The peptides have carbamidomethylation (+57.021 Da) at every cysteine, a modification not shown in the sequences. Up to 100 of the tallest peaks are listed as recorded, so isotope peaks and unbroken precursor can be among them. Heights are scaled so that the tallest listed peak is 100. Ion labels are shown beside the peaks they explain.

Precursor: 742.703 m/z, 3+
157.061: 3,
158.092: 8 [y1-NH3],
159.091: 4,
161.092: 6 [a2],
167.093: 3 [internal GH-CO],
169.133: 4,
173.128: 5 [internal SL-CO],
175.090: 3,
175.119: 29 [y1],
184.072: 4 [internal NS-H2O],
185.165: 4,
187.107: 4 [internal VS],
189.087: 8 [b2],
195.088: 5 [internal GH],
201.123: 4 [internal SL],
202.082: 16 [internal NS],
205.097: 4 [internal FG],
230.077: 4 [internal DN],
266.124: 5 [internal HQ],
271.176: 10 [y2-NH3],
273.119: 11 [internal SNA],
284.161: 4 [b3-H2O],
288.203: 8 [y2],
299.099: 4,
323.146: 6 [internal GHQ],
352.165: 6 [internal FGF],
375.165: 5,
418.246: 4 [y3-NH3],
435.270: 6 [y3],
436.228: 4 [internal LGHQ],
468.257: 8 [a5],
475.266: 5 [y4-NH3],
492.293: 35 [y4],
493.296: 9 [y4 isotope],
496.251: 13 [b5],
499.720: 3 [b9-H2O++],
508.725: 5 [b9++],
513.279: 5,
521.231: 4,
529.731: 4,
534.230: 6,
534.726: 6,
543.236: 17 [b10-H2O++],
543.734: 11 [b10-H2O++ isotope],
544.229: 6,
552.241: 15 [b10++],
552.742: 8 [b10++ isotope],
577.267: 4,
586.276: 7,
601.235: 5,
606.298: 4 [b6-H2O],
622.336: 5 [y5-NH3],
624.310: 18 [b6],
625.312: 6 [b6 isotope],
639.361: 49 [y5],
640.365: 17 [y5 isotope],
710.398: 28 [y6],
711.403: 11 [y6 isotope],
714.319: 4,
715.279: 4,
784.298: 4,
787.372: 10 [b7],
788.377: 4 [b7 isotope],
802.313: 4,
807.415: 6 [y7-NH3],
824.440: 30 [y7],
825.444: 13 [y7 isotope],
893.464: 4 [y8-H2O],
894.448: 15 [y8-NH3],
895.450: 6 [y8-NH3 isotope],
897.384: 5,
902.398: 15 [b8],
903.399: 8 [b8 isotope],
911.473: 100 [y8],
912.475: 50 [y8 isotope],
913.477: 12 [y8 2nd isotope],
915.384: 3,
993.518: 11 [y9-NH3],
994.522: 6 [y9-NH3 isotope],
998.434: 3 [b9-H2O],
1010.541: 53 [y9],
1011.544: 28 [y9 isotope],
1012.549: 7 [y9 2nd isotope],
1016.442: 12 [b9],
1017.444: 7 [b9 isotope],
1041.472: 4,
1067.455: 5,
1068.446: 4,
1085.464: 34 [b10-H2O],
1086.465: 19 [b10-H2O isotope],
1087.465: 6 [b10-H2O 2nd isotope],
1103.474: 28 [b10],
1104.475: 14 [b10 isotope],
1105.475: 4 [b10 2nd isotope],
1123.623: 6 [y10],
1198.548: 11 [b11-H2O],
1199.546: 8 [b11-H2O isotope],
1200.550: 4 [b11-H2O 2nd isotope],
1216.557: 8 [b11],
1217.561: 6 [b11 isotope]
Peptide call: STLGHQYDNSLVSNAFGFLR (0.99)
PTMs: none | Backbone bonds with an ion: 16 of 19 | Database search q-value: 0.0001 | Protein: Agmatinase (speB, P60652) | Location: 2-21 | Organism: Escherichia coli | Precursor neutral mass: 2225.087 Da

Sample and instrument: In terms of species, the sample is from Escherichia coli. The proteins were cleaved with trypsin. Instrument = Q Exactive; fragmentation = HCD.